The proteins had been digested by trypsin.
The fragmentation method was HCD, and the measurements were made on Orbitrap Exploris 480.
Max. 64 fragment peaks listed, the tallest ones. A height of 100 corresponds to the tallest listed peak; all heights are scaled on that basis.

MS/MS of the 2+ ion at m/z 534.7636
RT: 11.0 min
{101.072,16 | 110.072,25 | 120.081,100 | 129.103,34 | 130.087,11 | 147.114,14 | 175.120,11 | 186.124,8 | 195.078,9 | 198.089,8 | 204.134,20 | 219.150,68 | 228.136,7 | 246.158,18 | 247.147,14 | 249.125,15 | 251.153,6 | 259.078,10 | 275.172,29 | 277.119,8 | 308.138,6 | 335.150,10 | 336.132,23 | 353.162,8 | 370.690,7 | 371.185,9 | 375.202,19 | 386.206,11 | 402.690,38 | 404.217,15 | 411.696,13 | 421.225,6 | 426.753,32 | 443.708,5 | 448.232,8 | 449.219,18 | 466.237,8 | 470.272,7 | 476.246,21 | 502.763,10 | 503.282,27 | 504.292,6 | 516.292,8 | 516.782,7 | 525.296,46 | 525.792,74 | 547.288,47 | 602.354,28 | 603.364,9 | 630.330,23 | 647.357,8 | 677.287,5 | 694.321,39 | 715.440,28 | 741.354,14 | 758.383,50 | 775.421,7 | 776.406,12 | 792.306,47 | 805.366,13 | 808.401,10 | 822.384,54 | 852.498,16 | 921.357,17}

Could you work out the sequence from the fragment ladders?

From precursor m/z 534.7636 and charge 2+, the neutral mass comes to 1067.513 Da.

Reading from the C-terminal end, the y series starts at water plus a proton (19.018):
y1 175.120: +156.102 = R
y2 246.158: +71.038 = A
y4 476.246: +230.088 = a mass that would fit E + T
y5 547.288: +71.042 = A
y7 822.384: +275.096 = a mass that would fit M(+15.99) + Q
MH+ exceeds the last y ion by 246.14, corresponding to a mass that would fit F + V

b ladder as read from the N-terminus, with a proton (1.007) as the base:
b2 247.147: +246.140 = a mass that would fit F + V
b3 375.202: +128.055 = Q
b? 694.321: +319.119 = a gap, left open
From the last b ion to the whole peptide (MH+ - H2O): 356.19 = a gap, left open

Between the cleavages of b 375.202 and y 547.288, by the precursor mass: 147.04 = M(+15.99)
Between the cleavages of b 694.321 and y 476.246, by the precursor mass: 101.04 = T
Between the cleavages of b 694.321 and y 246.158, by the precursor mass: 129.05 = E

Reading, N- to C-terminus: [246.140 Da]QM[Oxidation]ATEAR (unresolved stretches are given as masses).

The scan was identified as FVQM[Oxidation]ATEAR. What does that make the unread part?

246.140: FV, 246.137 by calculation
Total: 1067.507 Da calculated, 1067.513 Da from the precursor.

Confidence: 99%
Fragment matches: 101.072 is imm Q, 120.081 is imm F, 175.120 is y1, 219.150 is a2, 246.158 is y2, 247.147 is b2, 375.202 is b3, 402.690 is y7-H2O²⁺, 411.696 is y7²⁺, 476.246 is y4, 502.763 is precursor-CH4SO²⁺, 547.288 is y5, 630.330 is b6-CH4SO, 694.321 is b6, 758.383 is y7-CH4SO, 805.366 is b7-H2O, 822.384 is y7